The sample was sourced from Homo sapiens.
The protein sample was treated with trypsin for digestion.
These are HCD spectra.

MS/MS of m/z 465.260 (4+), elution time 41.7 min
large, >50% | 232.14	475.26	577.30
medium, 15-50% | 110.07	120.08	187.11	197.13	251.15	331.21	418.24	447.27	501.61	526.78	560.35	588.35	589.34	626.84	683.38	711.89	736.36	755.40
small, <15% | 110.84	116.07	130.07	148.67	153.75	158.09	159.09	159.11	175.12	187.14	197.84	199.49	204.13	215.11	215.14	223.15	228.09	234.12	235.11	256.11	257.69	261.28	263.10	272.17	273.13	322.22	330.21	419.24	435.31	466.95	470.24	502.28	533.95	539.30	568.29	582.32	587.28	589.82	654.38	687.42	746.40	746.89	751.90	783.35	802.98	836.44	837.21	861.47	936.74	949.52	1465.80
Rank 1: ELLHLVTLRYSDSVGR (0.99)
PTMs: none | Monoisotopic mass: 1857.0108 Da | Protein: Calpain-13 (CAPN13, Q6MZZ7) | Organism: Homo sapiens | Measured neutral mass: 1857.011 Da | Residues whose order the peaks leave open: E1-L2, Y10-D12
Labelled peaks:
m/z 110.07: imm. H
m/z 158.09: y1-NH3
m/z 159.11: internal SV-CO
m/z 175.12: y1
m/z 187.11: internal SV
m/z 215.11: y2-NH3
m/z 215.14: a2
m/z 223.15: internal LH-CO
m/z 232.14: y2
m/z 251.15: internal LH
m/z 331.21: y3
m/z 418.24: y4
m/z 470.24: y8(2+)
m/z 475.26: b4-H2O
m/z 501.61: y13(3+)
m/z 526.78: y9(2+)
m/z 539.30: y14(3+)
m/z 568.29: y10-H2O(2+)
m/z 577.30: y10(2+)
m/z 588.35: b5-H2O
m/z 626.84: y11(2+)
m/z 654.38: b11-H2O(2+)
m/z 683.38: y12(2+)
m/z 687.42: b6-H2O
m/z 711.89: b12-H2O(2+)
m/z 751.90: y13(2+)
m/z 755.40: b13-H2O(2+)
m/z 783.35: y7